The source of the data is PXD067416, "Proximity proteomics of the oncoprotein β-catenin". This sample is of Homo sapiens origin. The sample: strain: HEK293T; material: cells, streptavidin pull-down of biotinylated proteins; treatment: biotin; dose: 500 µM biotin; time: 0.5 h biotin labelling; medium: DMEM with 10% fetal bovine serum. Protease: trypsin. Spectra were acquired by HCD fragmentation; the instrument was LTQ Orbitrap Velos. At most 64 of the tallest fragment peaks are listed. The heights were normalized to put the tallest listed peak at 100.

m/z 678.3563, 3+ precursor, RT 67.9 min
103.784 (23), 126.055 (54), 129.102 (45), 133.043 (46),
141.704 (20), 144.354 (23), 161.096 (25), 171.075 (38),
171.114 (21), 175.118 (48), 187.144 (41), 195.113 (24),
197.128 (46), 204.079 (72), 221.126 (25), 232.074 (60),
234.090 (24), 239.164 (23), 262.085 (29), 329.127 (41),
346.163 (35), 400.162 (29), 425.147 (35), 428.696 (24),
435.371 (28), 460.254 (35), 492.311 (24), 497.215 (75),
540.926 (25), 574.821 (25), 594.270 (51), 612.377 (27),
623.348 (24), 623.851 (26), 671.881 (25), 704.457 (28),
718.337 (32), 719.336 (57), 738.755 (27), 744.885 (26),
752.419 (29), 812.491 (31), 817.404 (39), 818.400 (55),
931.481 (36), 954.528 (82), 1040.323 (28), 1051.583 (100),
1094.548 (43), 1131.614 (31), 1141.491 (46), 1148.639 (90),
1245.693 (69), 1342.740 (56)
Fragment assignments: y(1) (175.12), y(6) (612.38), y(10) (954.53), y(11) (1051.58), y(12) (1148.64), y(12)++ (574.82), y(13) (1245.69), y(13)++ (623.35), y(14) (1342.74), y(14)++ (671.88), b(2) (232.07), b(3) (329.13), b(4) (400.16), b(5) (497.22), b(6) (594.27), y(12)-NH3 (1131.61), a(1) (133.04), a(2) (204.08), int. IG (171.11), int. PP (195.11), int. PAPPP (460.25), y(13)++ 13C (623.85)
Possible peptides: {"C[+57.0215]APAPPPPPPPPTSGPIGGLR": "firm"}
PTMs: carbamidomethylation on C1
Chemical formula: C92H145N25O25S
Calculated mass: 2032.0564 Da
Precursor error: -4.6 ppm
Intensity explained: 50%
Backbone bonds with an ion: 12 of 20
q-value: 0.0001
From protein: Nucleosome-remodeling factor subunit BPTF (BPTF, Q12830)
Residues: 20-40
Taxon: Homo sapiens
Observed mass: 2032.047 Da
Order taken from the database: C1-A2, P12-G15, P16-L20